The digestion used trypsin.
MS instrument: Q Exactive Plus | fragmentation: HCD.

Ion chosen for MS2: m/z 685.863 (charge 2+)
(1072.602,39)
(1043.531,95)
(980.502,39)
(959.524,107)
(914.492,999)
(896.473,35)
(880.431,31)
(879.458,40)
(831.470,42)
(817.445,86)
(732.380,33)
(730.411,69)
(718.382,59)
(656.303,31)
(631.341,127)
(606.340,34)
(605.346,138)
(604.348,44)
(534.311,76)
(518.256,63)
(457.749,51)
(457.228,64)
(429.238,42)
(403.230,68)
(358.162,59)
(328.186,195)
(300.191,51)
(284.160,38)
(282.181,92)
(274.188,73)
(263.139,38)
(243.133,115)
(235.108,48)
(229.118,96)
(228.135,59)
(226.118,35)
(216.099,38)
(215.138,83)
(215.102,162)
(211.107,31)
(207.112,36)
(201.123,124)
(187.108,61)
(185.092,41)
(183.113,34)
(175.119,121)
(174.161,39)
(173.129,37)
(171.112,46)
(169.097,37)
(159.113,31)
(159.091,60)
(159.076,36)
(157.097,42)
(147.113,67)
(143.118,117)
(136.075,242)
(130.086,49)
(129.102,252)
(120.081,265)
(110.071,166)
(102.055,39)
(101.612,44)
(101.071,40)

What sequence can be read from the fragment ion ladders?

The precursor ion (m/z 685.863, charge 2+) has a neutral mass of 1369.711 Da.

y ladder as read from the C-terminus, with water plus a proton (19.018) as the base:
y1 175.119: +156.101 = R
y2 274.188: +99.069 = V
y3 403.230: +129.042 = E
y4 518.256: +115.026 = D
y5 631.341: +113.085 = L/I
y6 730.411: +99.070 = V
y7 817.445: +87.034 = S
y8 914.492: +97.047 = P
y9 1043.531: +129.039 = E
The gap from the last y ion to the whole peptide (MH+) is 327.19, which corresponds to a stretch that the mass alone does not identify

b ions read from the N-terminal end; the starting point is a proton (1.007):
b2 215.102: +214.095 = a mass that would fit D + V
b3 328.186: +113.084 = L/I
b4 457.228: +129.042 = E

What the steps support is {214.095}LEPSVLDEVR; they leave the rest open. Any L could be I.

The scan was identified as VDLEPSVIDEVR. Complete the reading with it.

Gap 214.095 -> VD (214.095)
Whole peptide: calculated 1369.709 Da, measured 1369.711.

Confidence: 0.99
Matched peaks:
ion	m/z
Imm-E	102.055
internal-PS-CO	157.097
y(1)+	175.119
internal-PS	185.092
a(2)+	187.108
internal-DL-CO	201.123
b(2)+	215.102
internal-LE-CO	215.138
internal-DL	229.118
internal-LE	243.133
y(2)+	274.188
internal-PSV	284.160
a(3)+	300.191
b(3)+	328.186
internal-DLE	358.162
y(3)+	403.230
b(4)+	457.228
y(8)++	457.749
y(4)+	518.256
y(5)+	631.341
y(6)+	730.411
y(7)+	817.445
y(8)-H2O+	896.473
y(8)+	914.492
y(9)+	1043.531